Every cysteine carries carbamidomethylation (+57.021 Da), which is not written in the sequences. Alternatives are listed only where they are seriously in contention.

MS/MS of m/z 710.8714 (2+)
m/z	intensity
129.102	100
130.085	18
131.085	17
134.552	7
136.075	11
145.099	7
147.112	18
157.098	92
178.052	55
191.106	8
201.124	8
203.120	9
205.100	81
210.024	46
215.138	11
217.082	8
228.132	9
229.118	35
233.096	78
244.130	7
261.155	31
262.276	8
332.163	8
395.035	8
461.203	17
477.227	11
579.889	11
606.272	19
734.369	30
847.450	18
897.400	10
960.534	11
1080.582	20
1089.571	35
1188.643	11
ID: TMVEILKESENK, probability 99%
Theoretical neutral mass: 1419.7279 Da
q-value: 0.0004
Protein's organism: Dictyostelium discoideum
Precursor neutral mass: 1419.728 Da
What each peak is: 147.112 -> y1+, 261.155 -> y2+, 477.227 -> y4+, 606.272 -> y5+, 734.369 -> y6+, 847.450 -> y7+, 960.534 -> y8+, 1089.571 -> y9+, 1188.643 -> y10+, 233.096 -> b2+, 332.163 -> b3+, 461.203 -> b4+, 129.102 -> y1-H2O+, 130.085 -> y1-NH3+, 244.130 -> y2-NH3+, 205.100 -> a2+, 201.124 -> internal VE-CO, 217.082 -> internal ES, 229.118 -> internal VE

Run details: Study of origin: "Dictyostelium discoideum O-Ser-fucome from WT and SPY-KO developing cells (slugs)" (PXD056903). Sampled organism(s): Dictyostelium discoideum. Anti-FOS antibody bead immunoprecipitation from CHAPS lysate, elution with methylfucoside in urea, reduction, alkylation, LysC/trypsin digestion, C18 cleanup; nanoLC 75 min gradient, Q Exactive Plus, stepped HCD, top 20. Conditions of this sample: strain: AX3; genotype: wild type; treatment: immunoprecipitation with anti-O-Ser-fucose antibody; extract: anti-FOS immunoprecipitate. Enzyme: trypsin. Run on Q Exactive Plus, fragmented with HCD.